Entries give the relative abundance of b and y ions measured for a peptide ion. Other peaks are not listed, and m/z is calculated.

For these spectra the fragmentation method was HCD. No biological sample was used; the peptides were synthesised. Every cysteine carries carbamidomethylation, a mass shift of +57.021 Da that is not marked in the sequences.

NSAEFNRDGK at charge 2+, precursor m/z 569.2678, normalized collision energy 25
[147.113 49] <y1>,[202.082 31] <b2>,[204.134 80] <y2>,[273.119 25] <b3>,[402.162 23] <b4>,[468.730 27] <y8^2+>,[475.262 14] <y4>,[512.246 40] <y9^2+>,[589.305 15] <y5>,[736.374 40] <y6>,
[865.416 53] <y7>,[934.401 100] <b8>

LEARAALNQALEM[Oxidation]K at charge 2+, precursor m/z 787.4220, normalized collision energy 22
[147.113 9] <y1>,[294.148 32] <y2>,[423.191 16] <y3>,[519.788 8] <b10^2+>,[612.346 8] <b6>,[666.359 100] <y12^2+>,[714.369 14] <b13^2+>,[849.413 10] <y7>,[1038.569 14] <b10>,[1151.653 23] <b11>,
[1280.696 31] <b12>

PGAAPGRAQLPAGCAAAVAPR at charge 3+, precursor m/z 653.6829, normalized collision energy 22
[155.081 8] <b2>,[175.119 1] <y1>,[226.119 18] <b3>,[272.172 4] <y2>,[297.156 39] <b4>,[343.209 8] <y3>,[403.717 5] <b9^2+>,[408.213 3] <y8^2+>,[442.277 6] <y4>,[460.259 35] <b10^2+>,
[508.785 8] <b11^2+>,[513.314 12] <y5>,[520.769 50] <y11^2+>,[544.304 15] <b12^2+>,[572.815 7] <b13^2+>,[577.311 6] <y12^2+>,[584.352 16] <y6>,[607.331 2] <b7>,[641.340 20] <y13^2+>,[652.830 14] <b14^2+>,
[655.389 13] <y7>,[688.349 20] <b15^2+>,[723.867 12] <b16^2+>,[759.386 9] <b17^2+>,[783.420 7] <y16^2+>,[806.427 5] <b9>,[808.920 6] <b18^2+>,[815.419 6] <y8>,[831.946 100] <y17^2+>,[844.438 3] <b19^2+>,
[867.465 29] <y18^2+>,[872.441 11] <y9>,[902.984 15] <y19^2+>,[919.511 20] <b10>,[931.494 21] <y20^2+>,[943.478 6] <y10>,[1040.531 17] <y11>

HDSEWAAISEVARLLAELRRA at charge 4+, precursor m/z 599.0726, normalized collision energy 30
[246.156 1] <y2>,[253.093 36] <b2>,[258.174 43] <y4^2+>,[340.125 3] <b3>,[363.646 2] <b6^2+>,[399.164 3] <b7^2+>,[423.270 5] <y11^3+>,[466.284 1] <y12^3+>,[469.168 7] <b4>,[495.295 2] <y13^3+>,
[532.990 4] <y14^3+>,[556.669 6] <y15^3+>,[580.348 9] <y16^3+>,[642.374 20] <y17^3+>,[655.247 5] <b5>,[685.388 9] <y18^3+>,[698.923 3] <y12^2+>,[714.399 81] <y19^3+>,[726.284 7] <b6>,[742.439 12] <y13^2+>,
[752.741 100] <y20^3+>,[797.321 10] <b7>,[798.981 5] <y14^2+>,[834.499 7] <y15^2+>,[839.931 2] <b15^2+>,[870.018 5] <y16^2+>,[939.971 12] <b17^2+>,[963.058 3] <y17^2+>

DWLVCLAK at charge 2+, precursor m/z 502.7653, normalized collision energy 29
[147.113 4] <y1>,[218.150 6] <y2>,[295.670 1] <y5^2+>,[302.114 62] <b2>,[331.234 7] <y3>,[352.212 1] <y6^2+>,[415.198 8] <b3>,[445.252 1] <y7^2+>,[491.265 24] <y4>,[514.266 1] <b4>,
[590.333 56] <y5>,[674.297 1] <b5>,[703.417 100] <y6>,[787.381 1] <b6>,[889.496 1] <y7>

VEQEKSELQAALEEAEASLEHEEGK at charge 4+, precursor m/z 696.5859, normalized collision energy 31
[147.113 15] <y1>,[204.134 39] <y2>,[229.118 98] <b2>,[333.177 15] <y3>,[351.177 20] <b6^2+>,[357.177 23] <b3>,[415.698 7] <b7^2+>,[421.206 4] <y7^2+>,[462.219 20] <y4>,[464.722 8] <y8^2+>,
[472.240 15] <b8^2+>,[486.219 15] <b4>,[500.241 23] <y9^2+>,[524.246 11] <y14^3+>,[536.269 49] <b9^2+>,[547.925 2] <y15^3+>,[564.762 19] <y10^2+>,[571.788 55] <b10^2+>,[599.278 39] <y5>,[600.281 54] <y11^2+>,
[607.307 19] <b11^2+>,[614.314 14] <b5>,[663.849 4] <b12^2+>,[664.802 51] <y12^2+>,[701.346 7] <b6>,[728.321 26] <y6>,[729.323 100] <y13^2+>,[766.708 8] <y21^3+>,[785.865 90] <y14^2+>,[809.722 8] <y22^3+>,
[821.384 66] <y15^2+>,[830.389 34] <b7>,[841.405 29] <y7>,[852.408 22] <y23^3+>,[856.902 81] <y16^2+>,[895.423 17] <y24^3+>,[920.932 14] <y17^2+>,[928.437 50] <y8>,[928.450 50] <b17^2+>,[943.473 30] <b8>,
[977.474 5] <y18^2+>,[999.474 44] <y9>,[1071.532 7] <b9>,[1085.511 6] <y20^2+>,[1128.517 30] <y10>,[1142.569 7] <b10>,[1199.554 27] <y11>,[1213.606 11] <b11>,[1328.596 16] <y12>,[1457.639 7] <y13>,
[1570.723 5] <y14>

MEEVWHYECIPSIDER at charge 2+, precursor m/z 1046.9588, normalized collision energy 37
[175.119 25] <y1>,[261.090 42] <b2>,[304.162 100] <y2>,[390.133 62] <b3>,[419.188 5] <y3>,[489.201 16] <b4>,[532.273 3] <y4>,[619.305 3] <y5>,[675.281 12] <b5>,[709.822 7] <y11^2+>,
[716.357 45] <y6>,[812.340 8] <b6>,[829.441 8] <y7>,[975.403 4] <b7>,[989.472 18] <y8>,[1104.446 4] <b8>,[1118.515 27] <y9>,[1264.476 4] <b9>,[1281.578 47] <y10>,[1418.637 25] <y11>,
[1604.716 10] <y12>

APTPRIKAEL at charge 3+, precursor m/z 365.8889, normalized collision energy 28
[132.102 35] <y1>,[169.097 8] <b2>,[261.145 3] <y2>,[365.235 3] <y6^2+>,[382.742 8] <b7^2+>,[413.761 52] <y7^2+>,[460.277 7] <y4>,[464.285 41] <y8^2+>,[512.811 21] <y9^2+>,[573.361 2] <y5>,
[729.462 4] <y6>,[764.478 10] <b7>,[826.515 100] <y7>,[927.562 22] <y8>

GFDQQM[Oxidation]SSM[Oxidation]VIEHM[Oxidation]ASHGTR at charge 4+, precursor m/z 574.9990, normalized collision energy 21
[175.119 3] <y1>,[205.097 26] <b2>,[320.124 14] <b3>,[333.188 2] <y3>,[448.183 10] <b4>,[456.709 4] <y8^2+>,[467.552 4] <y12^3+>,[496.562 7] <y13^3+>,[521.230 12] <y9^2+>,[525.573 18] <y14^3+>,
[577.772 15] <y10^2+>,[617.271 45] <y16^3+>,[627.306 13] <y11^2+>,[659.957 26] <y17^3+>,[698.300 100] <y18^3+>,[700.824 8] <y12^2+>,[723.277 4] <b6>,[787.856 5] <y14^2+>,[861.374 5] <y15^2+>,[925.403 5] <y16^2+>

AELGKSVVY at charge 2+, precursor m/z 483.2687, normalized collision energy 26
[182.081 100] <y1>,[201.087 71] <b2>,[281.150 16] <y2>,[314.171 7] <b3>,[343.198 3] <b7^2+>,[371.193 2] <b4>,[383.229 6] <y7^2+>,[392.732 2] <b8^2+>,[499.287 4] <b5>,[586.320 4] <b6>,
[595.345 4] <y5>,[652.366 39] <y6>,[685.388 50] <b7>,[765.451 87] <y7>,[784.456 66] <b8>,[894.493 3] <y8>

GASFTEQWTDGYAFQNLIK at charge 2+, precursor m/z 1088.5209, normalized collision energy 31
[129.066 6] <b2>,[147.113 21] <y1>,[216.098 23] <b3>,[260.197 31] <y2>,[363.166 6] <b4>,[373.281 13] <y3>,[464.214 19] <b5>,[487.324 37] <y4>,[593.257 20] <b6>,[615.382 34] <y5>,
[721.315 22] <b7>,[762.451 47] <y6>,[833.488 58] <y7>,[907.394 18] <b8>,[996.551 16] <y8>,[1008.442 8] <b9>,[1053.573 61] <y9>,[1168.600 46] <y10>,[1269.647 100] <y11>,[1343.554 4] <b12>,
[1455.727 65] <y12>,[1583.785 15] <y13>,[1712.828 12] <y14>,[1813.875 6] <y15>